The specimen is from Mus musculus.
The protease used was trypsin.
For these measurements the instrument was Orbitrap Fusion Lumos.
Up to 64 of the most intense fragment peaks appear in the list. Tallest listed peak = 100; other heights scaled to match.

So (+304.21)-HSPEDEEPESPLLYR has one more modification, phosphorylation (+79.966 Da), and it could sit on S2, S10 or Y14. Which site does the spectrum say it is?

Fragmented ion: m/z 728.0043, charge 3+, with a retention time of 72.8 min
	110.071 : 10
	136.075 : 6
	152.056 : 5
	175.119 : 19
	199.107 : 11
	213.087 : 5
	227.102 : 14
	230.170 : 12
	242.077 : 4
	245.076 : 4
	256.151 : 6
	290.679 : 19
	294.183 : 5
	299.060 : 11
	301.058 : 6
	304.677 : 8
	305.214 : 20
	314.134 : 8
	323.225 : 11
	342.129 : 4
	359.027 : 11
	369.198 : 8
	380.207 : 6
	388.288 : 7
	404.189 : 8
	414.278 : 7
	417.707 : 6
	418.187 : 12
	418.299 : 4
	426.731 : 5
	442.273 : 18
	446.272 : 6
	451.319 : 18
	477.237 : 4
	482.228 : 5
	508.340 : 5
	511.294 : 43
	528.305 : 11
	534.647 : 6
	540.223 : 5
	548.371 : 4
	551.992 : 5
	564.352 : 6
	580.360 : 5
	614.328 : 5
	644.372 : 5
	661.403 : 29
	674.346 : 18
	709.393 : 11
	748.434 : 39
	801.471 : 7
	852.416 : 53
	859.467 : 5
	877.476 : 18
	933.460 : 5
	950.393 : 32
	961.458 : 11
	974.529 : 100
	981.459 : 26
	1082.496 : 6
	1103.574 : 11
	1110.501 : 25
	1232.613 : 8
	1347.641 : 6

The signal assigned to y6 at 748.434, b5 at 950.393 and y8 at 974.529 is compatible with S2 and not with S10. Judged by y6 at 748.434, b5 at 950.393 and y8 at 974.529, the fit is to S2 and not to Y14. Site assignment: S2 ((+304.21)-HS(+79.97)PEDEEPESPLLYR).

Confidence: almost certain, 99%
Labelled peaks: 110.07: H immonium, 136.08: Y immonium, 175.12: y1, 199.11: PE-CO internal, 227.10: PE internal, 245.08: ED internal, 256.15: b2-H3PO4++, 304.68: b3-H3PO4++, 305.21: intact tag, 314.13: PES internal, 342.13: PED internal, 369.20: b4-H3PO4++, 414.28: a1, 418.19: b4++, 442.27: b1, 511.29: b2-H3PO4, 540.22: b6++, 564.35: y4, 644.37: y5-NH3, 661.40: y5, 748.43: y6, 852.42: b5-H3PO4, 859.47: y7-H2O, 877.48: y7, 950.39: b5, 974.53: y8, 981.46: b6-H3PO4, 1103.57: y9, 1110.50: b7-H3PO4, 1232.61: y10, 1347.64: y11